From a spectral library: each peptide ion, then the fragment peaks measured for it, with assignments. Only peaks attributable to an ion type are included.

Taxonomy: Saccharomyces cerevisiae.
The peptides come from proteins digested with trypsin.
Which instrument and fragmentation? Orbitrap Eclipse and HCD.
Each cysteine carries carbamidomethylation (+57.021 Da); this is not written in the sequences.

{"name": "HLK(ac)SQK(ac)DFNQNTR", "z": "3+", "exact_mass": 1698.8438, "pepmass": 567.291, "peak_mz": [175.120, 223.157, 251.151, 276.168, 286.141, 373.184, 386.206, 390.211, 403.247, 403.731, 421.258, 490.279, 501.242, 508.290, 518.270, 615.287, 618.338, 632.313, 636.349, 762.356, 779.381, 806.454, 877.383, 894.408, 904.456, 921.481, 1064.514], "relInt": [0.190, 0.153, 0.319, 0.131, 0.173, 0.065, 0.117, 0.306, 0.476, 0.217, 0.426, 0.136, 0.173, 0.202, 0.541, 0.233, 0.210, 1.000, 0.639, 0.196, 0.801, 0.150, 0.235, 0.854, 0.095, 0.512, 0.185], "annotation": ["y1", "a2", "b2", "y2", "internal K(ac)D", "y3-NH3", "internal K(ac)SQ", "y3", "b3-H2O", "b6²⁺", "b3", "b4-H2O", "y4-NH3", "b4", "y4", "y5-NH3", "b5-H2O", "y5", "b5", "y6-NH3", "y6", "b6", "y7-NH3", "y7", "b7-NH3", "b7", "y8"]}
Chance of being right: 0.90